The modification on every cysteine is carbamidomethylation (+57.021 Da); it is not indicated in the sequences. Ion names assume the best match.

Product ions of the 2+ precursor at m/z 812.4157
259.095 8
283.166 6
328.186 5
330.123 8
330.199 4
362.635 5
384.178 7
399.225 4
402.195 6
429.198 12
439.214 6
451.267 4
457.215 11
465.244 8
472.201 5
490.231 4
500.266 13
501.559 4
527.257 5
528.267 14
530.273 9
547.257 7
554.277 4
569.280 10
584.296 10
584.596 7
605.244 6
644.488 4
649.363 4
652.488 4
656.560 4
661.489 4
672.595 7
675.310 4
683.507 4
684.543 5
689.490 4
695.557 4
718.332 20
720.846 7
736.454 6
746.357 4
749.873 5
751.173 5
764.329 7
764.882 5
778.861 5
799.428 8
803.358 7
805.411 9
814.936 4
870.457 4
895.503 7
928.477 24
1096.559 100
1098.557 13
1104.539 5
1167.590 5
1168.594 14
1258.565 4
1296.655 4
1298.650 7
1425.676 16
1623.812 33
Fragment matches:
490.23 → y4
605.24 → y5 +D
718.33 → y6 +I
928.48 → y8 +PL
500.27 → y9++ +A
1096.56 → y10 +P
1167.59 → y11 +A
584.30 → y11++
1296.66 → y12 +E
1425.68 → y13 +E
328.19 → b3 +VVE
528.27 → b5 +EA
439.21 → b4-H2O
1623.81 → p
429.20 → VEEA internal
ID: VVEEAPAPLIDEDAR [0.99]
PTMs: none; Theoretical neutral mass: 1622.8152 Da; Precursor mass error: +1.0 ppm; Backbone bonds with an ion: 9 of 14; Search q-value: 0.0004; Precursor neutral mass: 1622.817 Da; Order not shown by the fragments: P8-L9, E12-R15

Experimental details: Protein digestion was performed with trypsin. The data come from timsTOF Pro.